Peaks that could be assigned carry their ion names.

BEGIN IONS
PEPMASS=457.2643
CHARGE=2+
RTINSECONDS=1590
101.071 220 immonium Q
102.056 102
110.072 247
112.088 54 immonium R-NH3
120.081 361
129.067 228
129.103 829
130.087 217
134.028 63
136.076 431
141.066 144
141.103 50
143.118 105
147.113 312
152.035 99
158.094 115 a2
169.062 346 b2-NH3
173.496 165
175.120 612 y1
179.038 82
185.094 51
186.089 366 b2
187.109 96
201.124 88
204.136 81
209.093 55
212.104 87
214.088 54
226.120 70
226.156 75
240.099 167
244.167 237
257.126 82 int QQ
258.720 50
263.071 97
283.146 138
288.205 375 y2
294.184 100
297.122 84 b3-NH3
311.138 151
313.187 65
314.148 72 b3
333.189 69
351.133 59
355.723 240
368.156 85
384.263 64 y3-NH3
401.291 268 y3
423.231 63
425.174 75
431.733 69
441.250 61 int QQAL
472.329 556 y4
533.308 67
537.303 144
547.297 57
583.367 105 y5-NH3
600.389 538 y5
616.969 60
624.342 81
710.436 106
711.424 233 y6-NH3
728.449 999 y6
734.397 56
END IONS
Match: GQQQALLR
Match probability: 99%
Formula: C38H68N14O12
Monoisotopic mass: 912.5141 Da
Precursor error: -0.1 ppm
Intensity explained: 45%
Backbone bonds with an ion: 6 of 7
Source protein: Coiled-coil domain-containing protein 88B (Ccdc88b, Q4QRL3)
Residues: 1074-1081
Organism: Mus musculus
Neutral mass: 912.514 Da

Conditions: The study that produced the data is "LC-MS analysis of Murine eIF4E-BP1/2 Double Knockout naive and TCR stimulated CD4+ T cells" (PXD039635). The sample derives from Mus musculus. The proteins underwent trypsin digestion. Recorded on Orbitrap Fusion.